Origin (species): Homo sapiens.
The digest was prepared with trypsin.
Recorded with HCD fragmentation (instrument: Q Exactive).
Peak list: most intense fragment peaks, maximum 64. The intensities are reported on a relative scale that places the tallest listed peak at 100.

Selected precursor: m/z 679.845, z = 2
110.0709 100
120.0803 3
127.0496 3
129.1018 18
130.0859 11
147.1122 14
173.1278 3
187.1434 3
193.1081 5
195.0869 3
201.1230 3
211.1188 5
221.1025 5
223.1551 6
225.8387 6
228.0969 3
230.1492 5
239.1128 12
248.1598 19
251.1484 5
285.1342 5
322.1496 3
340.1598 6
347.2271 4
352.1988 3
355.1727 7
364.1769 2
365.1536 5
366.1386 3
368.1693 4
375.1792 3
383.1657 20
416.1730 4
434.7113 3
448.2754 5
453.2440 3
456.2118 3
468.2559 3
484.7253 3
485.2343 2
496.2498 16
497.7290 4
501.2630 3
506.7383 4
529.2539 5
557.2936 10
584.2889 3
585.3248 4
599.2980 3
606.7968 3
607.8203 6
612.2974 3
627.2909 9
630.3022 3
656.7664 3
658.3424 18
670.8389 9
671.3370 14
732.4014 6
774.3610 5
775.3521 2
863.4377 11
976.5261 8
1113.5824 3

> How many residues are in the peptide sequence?
11 amino acid residues.

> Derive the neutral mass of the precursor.
The m/z less the proton mass (1.00728), all multiplied by 2, is 1357.675 Da.

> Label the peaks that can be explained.
y1 +K at 147.1122 | y2 +T at 248.1598 | y3 +V at 347.2271 | y4 +T at 448.2754 | y6 +FH at 732.4014 | y7 +M at 863.4377 | y8 +L at 976.5261 | y9 +H at 1113.5824 | y9^2 at 557.2936 | y10^2 +T at 607.8203 | b3 +[+43.0058]-TTH at 383.1657 | b4 +L at 496.2498 | b5 +M at 627.2909 | b6 +F at 774.3610 | b7^2 +H at 456.2118 | b8^2 +T at 506.7383 | b10^2 +VT at 606.7968 | y1-H2O at 129.1018 | y1-NH3 at 130.0859 | y2-H2O at 230.1492 | b2-H2O at 228.0969 | b3-H2O at 365.1536 | b8-H2O^2 at 497.7290 | a3 at 355.1727 | a4 at 468.2559 | a5 at 599.2980 | precursor-H2O^2 at 670.8389 | precursor-NH3^2 at 671.3370 | internal TV-CO at 173.1278 | internal TV at 201.1230 | internal TH-CO at 211.1188 | internal TH-H2O at 221.1025 | internal HL-CO at 223.1551 | internal TH at 239.1128 | internal HL at 251.1484 | internal FH at 285.1342 | internal THL at 352.1988 | internal MFH at 416.1730 | internal HLMF at 529.2539 | imm(H) at 110.0709 | imm(F) at 120.0803

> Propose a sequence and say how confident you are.
- [+43.0058]-TTHLMFHTVTK | strong

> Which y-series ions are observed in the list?
y1, y2, y3, y4, y6, y7, y8, y9 and y10.

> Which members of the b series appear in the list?
b3, b4, b5, b6, b7, b8 and b10.